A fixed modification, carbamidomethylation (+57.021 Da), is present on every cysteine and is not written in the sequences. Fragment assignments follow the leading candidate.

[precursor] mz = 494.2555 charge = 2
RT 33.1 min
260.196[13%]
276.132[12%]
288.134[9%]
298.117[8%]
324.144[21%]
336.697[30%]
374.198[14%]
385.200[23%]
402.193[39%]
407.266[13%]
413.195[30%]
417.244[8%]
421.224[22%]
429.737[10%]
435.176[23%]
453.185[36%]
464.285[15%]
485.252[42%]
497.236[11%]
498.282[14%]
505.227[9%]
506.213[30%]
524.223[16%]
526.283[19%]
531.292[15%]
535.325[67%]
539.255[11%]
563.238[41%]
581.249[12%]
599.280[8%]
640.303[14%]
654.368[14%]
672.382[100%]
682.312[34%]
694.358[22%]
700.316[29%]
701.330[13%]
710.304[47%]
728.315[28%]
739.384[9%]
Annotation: y2+ 260.196, y3+ 407.266, y4+ 464.285, y5+ 535.325, y6+ 672.382, y6++ 336.697, y7++ 429.737, b3+ 453.185, b4+ 524.223, b5+ 581.249, b6+ 728.315, y7-NH3++ 421.224, b2-H2O+ 298.117, b3-H2O+ 435.176, b4-H2O+ 506.213, b5-H2O+ 563.238, b6-H2O+ 710.304, a2+ 288.134, a6+ 700.316, precursor-H2O++ 485.252, internal-AGF 276.132, internal-WH 324.144, internal-HAGF 413.195
Rank 1: EWHAGFLK - firm, 99%
Modified residues: none | Formula: C48H66N12O11 | Cleavages seen: 6 of 7 | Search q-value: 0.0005

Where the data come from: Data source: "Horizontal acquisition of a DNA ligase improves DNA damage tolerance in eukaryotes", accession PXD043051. Biological source: Adineta vaga. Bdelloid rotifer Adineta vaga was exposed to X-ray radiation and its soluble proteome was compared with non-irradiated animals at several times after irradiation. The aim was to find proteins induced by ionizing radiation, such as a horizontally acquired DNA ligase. Sample details: material: whole animal soluble protein extract. Peptides were produced with trypsin as the protease. The instrument was timsTOF Pro.